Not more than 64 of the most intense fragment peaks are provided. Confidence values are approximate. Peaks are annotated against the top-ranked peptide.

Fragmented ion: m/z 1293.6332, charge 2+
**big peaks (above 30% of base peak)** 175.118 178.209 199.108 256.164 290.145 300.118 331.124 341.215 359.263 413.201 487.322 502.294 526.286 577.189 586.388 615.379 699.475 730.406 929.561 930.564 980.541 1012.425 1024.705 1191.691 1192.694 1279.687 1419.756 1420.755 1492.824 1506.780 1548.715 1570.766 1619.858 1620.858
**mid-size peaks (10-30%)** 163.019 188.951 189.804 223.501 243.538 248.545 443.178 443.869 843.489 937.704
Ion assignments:
y1 +R 175.118
y2 +D 290.145
y4 +LV 502.294
y5 +I 615.379
y6 +D 730.406
y7 +L 843.489
y8 +H 980.541
y11 +GEL 1279.687
y14 +SGM[+15.9949] 1570.766
y13-64 1419.756
y14-64 1506.780
y15-64 1619.858
y13-64 isotope 1420.755
y15-64 isotope 1620.858
Proposed sequence: TDEASGQTIISGM[+15.9949]GELHLDILVDR
Estimated probability: 90%
Next best: none close
Modifications: oxidation on M13
Elemental formula: C108H180N30O41S
Mass error: -4.8 ppm
Share of listed intensity explained: 39%
Bonds covered: 9 of 23
Protein match: Elongation factor G (fusA, A5FMY3)
Location: 460-483
Taxon: Flavobacterium johnsoniae
Observed mass: 2585.252 Da
Order taken from the database: T1-I10, S11-M13, G14-L16, L21-V22

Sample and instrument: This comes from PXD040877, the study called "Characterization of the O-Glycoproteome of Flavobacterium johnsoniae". Material from Flavobacterium johnsoniae UW101 was analysed. Recorded for this sample: strain: UW101; material: soluble fraction; extract: SDS-PAGE gel bands, trypsin digest. The protein sample was treated with trypsin for digestion. Analysis was carried out on Orbitrap Fusion Lumos.